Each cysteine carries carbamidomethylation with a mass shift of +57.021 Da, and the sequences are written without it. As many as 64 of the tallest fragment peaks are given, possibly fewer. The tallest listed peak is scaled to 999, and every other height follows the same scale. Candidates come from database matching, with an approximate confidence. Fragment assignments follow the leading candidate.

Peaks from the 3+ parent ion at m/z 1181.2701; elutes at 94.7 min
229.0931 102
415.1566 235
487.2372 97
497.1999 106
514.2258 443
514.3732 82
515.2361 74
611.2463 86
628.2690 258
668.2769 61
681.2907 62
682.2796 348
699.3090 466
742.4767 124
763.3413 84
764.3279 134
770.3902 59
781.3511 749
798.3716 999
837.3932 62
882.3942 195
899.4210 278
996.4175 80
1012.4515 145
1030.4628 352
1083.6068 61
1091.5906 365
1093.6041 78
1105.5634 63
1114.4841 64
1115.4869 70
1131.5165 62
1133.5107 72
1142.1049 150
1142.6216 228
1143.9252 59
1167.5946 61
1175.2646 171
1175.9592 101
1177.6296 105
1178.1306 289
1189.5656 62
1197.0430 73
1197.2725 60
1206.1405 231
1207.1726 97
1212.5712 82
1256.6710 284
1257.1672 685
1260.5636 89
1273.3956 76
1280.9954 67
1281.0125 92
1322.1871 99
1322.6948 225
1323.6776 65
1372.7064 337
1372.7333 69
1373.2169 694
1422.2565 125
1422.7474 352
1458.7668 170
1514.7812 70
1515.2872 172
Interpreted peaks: y4+ = 514.3732, y6+ +VE = 742.4767, y19++ = 1091.5906, y20++ +T = 1142.1049, y21++ +A = 1177.6296, y22++ +G = 1206.1405, y23++ +T = 1256.6710, y24++ +M = 1322.1871, y25++ +T = 1372.7064, y26++ +V = 1422.2565, y28++ +NA = 1514.7812, b2+ +NN = 229.0931, b4+ +AD = 415.1566, b5+ +V = 514.2258, b6+ +N = 628.2690, b7+ +A = 699.3090, b8+ +V = 798.3716, b9+ +T = 899.4210, b10+ +M = 1030.4628, b11+ +T = 1131.5165, b5-NH3+ = 497.1999, b6-NH3+ = 611.2463, b7-H2O+ = 681.2907, b7-NH3+ = 682.2796, b8-NH3+ = 781.3511, b9-NH3+ = 882.3942, b10-H2O+ = 1012.4515, b11-NH3+ = 1114.4841, parent-H2O+++ = 1175.2646, b11-NH3+ isotope = 1115.4869, y21++ isotope = 1178.1306, y23++ isotope = 1257.1672, y24++ isotope = 1322.6948, y25++ isotope = 1373.2169, y26++ isotope = 1422.7474, y28++ isotope = 1515.2872
Leading candidate: NNADVNAVTMTGATPLYTATEEGHLEVVELLIR
Certainty: probable, 90%
Mods: none
Precursor error: +3.2 ppm
Share of listed intensity explained: 80%
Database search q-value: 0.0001
Protein: Beta-galactosidase (EDS130_LOCUS1856, A0A813NY09)
Precursor neutral mass: 3540.788 Da

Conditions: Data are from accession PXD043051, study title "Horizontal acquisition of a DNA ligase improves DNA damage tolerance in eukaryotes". The sample comes from Adineta vaga. The protease used was trypsin. Note that the instrument was timsTOF Pro.